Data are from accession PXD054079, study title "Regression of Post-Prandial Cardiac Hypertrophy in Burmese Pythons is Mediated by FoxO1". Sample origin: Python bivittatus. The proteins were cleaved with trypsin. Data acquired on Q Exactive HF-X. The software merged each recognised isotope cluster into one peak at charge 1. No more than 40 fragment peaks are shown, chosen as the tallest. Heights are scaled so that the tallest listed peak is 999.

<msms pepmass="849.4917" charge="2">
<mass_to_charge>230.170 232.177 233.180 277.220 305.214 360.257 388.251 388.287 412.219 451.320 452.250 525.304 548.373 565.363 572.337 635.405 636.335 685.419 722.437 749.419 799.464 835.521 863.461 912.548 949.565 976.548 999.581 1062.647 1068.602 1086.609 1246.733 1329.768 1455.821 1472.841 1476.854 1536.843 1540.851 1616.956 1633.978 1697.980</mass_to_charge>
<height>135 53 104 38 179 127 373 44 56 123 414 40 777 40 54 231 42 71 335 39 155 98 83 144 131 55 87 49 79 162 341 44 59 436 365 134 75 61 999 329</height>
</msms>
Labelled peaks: 548.373 -> y2; 452.250 -> b1; 1246.733 -> y9; 722.437 -> y4; 1697.980 -> parent; 635.405 -> y3; 305.214 -> intact tag; 1086.609 -> b8-CH4SO; 799.464 -> b5-CH4SO; 912.548 -> b6-CH4SO; 949.565 -> y6; 451.320 -> y1; 835.521 -> y5; 999.581 -> b7-CH4SO; 863.461 -> b5; 685.419 -> b4-CH4SO; 412.219 -> int PSLN; 976.548 -> b6; 572.337 -> b3-CH4SO; 1062.647 -> y7; 636.335 -> b3; 525.304 -> int PSLNI; 749.419 -> b4
Top candidate: [TMTpro]-M[Oxidation]PSLNISSPK[TMTpro] (99%)
Mods: a TMTpro tag on the N-terminus, oxidation on M1 and a TMTpro tag on K10
Chemical formula: C62[13C]14H130N14[15N]4O22S
Intensity explained: 56%
Backbone bonds with an ion: 8 of 9
Taxon: Python bivittatus
Residues the ladder does not order: P2-S3